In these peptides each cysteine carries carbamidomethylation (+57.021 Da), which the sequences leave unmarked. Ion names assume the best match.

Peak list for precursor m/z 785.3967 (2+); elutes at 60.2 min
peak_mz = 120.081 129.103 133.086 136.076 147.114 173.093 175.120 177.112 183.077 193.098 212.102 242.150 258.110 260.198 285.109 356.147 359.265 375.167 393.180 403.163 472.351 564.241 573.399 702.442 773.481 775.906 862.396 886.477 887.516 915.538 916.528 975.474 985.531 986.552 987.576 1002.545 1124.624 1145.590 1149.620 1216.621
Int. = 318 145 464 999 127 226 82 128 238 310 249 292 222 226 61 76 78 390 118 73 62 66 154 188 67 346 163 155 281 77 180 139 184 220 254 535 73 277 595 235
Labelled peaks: 147.114 is y1; 260.198 is y2; 359.265 is y3; 472.351 is y4; 573.399 is y5; 702.442 is y6; 773.481 is y7; 887.516 is y8; 1002.545 is y9; 1149.620 is y10; 258.110 is b3; 129.103 is y1-18; 985.531 is y9-17; 183.077 is b2-18; 403.163 is b4-18; 173.093 is a2; 120.081 is F immonium; 136.076 is Y immonium
Interpretation: EAGYFDNAETLVLK
Certainty: near certain
Modifications: none
Precursor error: +4.2 ppm
Protein: Orotidine 5'-phosphate decarboxylase (pyrF, Q57AD4)
Position in protein: 131-144
Organism: Brucella abortus
Precursor neutral mass: 1568.779 Da
Likely also present: GALIAGLIENSGVDNK, 2+, precursor 785.93. Ions: 242.150 is b3; 862.396 is y8; 975.474 is y9; 1145.590 is y11; 1216.621 is y12

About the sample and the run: The material is from Brucella abortus. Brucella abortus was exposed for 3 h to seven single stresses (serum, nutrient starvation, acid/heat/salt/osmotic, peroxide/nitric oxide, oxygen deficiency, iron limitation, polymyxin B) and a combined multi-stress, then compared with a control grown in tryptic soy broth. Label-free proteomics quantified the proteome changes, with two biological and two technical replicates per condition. Recorded for this sample: strain: 104-M; material: cells. Proteins were proteolysed with trypsin. Acquisition was done on Q Exactive.